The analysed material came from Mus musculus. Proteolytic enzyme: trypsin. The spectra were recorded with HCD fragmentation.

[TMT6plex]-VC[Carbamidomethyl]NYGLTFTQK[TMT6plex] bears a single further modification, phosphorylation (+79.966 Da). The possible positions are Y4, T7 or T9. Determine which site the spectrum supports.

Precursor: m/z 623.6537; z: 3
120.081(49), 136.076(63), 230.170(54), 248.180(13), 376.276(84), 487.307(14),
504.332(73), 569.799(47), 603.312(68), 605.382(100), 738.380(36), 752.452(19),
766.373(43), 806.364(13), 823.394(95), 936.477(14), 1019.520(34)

T7 carries the modification: [TMT6plex]-VC[Carbamidomethyl]NYGLT[Phospho]FTQK[TMT6plex]. On the basis of y3 at 605.382 and y4 at 752.452, the site that fits is T7, not T9. It is T7, and not Y4, that fits b4 at 766.373, b5 at 823.394 and b6 at 936.477.

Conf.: 99%
Fragment assignments: [(120.081, "Imm-F"), (136.076, "Imm-Y"), (230.170, "intact tag"), (376.276, "y1"), (487.307, "y2-NH3"), (504.332, "y2"), (603.312, "b3"), (605.382, "y3"), (738.380, "a4"), (752.452, "y4"), (766.373, "b4"), (806.364, "b5-NH3"), (823.394, "b5"), (936.477, "b6"), (1019.520, "b7-H3PO4")]